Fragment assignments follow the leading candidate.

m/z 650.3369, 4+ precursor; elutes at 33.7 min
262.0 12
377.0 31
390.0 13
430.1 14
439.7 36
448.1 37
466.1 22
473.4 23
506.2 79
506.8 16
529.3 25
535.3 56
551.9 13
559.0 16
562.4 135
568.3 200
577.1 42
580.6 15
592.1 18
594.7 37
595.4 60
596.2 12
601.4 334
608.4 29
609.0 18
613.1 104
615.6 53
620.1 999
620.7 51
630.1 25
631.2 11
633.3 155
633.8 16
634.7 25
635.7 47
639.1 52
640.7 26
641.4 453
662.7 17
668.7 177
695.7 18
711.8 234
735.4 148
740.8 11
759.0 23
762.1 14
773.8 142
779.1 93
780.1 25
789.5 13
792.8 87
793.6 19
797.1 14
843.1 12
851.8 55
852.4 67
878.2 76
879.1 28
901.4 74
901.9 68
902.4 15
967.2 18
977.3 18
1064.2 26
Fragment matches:
466.1,y5
759.0,b14^2
568.3,b16^3
601.4,b17^3
668.7,b19^3
711.8,b20^3
735.4,b21^3
792.8,b23^3
448.1,y5-H2O
779.1,y8-H2O
773.8,y15^2 or b22^3
780.1,y8-H2O iso1
Sequence: TIDRLAGKPTHINVSVVMAEADGTC [0.99]
Mods: none
Calculated mass: 2597.2942 Da
Precursor mass error: +9.4 ppm
Explained intensity: 32%
Cleavages seen: 7 of 24
From protein: Immunoglobulin alpha-2 heavy chain (P0DOX2)
Protein's organism: Homo sapiens
Observed mass: 2597.318 Da
Order not shown by the fragments: T1-V14, S15-V16, M18-A19, D22-G23, T24-C25

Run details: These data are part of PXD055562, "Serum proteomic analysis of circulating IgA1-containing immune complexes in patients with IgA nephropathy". The sample was obtained from Homo sapiens. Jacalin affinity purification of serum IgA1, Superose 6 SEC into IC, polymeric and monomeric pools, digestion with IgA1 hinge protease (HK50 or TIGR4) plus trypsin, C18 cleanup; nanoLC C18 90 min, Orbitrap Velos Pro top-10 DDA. The digesting enzyme was trypsin. Which instrument? LTQ Orbitrap Velos. Fragment tolerance: 0.5 m/z.